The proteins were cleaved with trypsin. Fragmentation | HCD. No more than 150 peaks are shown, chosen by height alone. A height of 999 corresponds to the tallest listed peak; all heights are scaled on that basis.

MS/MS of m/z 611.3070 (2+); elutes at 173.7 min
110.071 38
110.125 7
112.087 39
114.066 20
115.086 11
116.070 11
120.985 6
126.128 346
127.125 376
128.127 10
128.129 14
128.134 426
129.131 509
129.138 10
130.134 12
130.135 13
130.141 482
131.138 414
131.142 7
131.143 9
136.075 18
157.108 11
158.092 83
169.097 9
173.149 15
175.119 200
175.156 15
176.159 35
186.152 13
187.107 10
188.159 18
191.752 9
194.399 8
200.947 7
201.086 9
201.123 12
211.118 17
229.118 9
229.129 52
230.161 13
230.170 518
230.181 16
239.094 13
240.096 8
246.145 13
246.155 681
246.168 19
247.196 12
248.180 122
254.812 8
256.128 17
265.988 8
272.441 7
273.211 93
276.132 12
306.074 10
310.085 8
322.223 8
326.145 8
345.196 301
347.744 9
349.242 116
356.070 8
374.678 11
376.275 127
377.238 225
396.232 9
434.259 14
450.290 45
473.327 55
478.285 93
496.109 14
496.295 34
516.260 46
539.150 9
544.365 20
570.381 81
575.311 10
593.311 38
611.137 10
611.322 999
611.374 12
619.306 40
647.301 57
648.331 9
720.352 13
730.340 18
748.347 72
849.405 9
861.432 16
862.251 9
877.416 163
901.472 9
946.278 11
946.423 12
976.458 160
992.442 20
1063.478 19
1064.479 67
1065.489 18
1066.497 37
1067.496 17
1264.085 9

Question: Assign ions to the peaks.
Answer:
  112.087 imm R-NH3
  126.128 reporter
  127.125 reporter
  128.127 reporter
  128.129 reporter
  128.134 reporter
  129.131 reporter
  129.138 reporter
  130.134 reporter
  130.135 reporter
  130.141 reporter
  131.138 reporter
  131.142 reporter
  131.143 reporter
  157.108 y1-H2O
  158.092 y1-NH3
  175.119 y1
  201.123 internal-LD-CO
  229.118 internal-LD
  229.129 y2-NH3
  230.170 cleaved tag
  246.155 y2
  345.196 b1
  516.260 b3
  575.311 y5
  619.306 a4
  647.301 b4
  720.352 a5
  730.340 b5-H2O
  748.347 b5
  861.432 b6
  877.416 y8
  976.458 b7

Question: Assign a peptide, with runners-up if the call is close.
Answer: [+229.1629]-DGNMTLDAR
Estimated confidence: high, 99%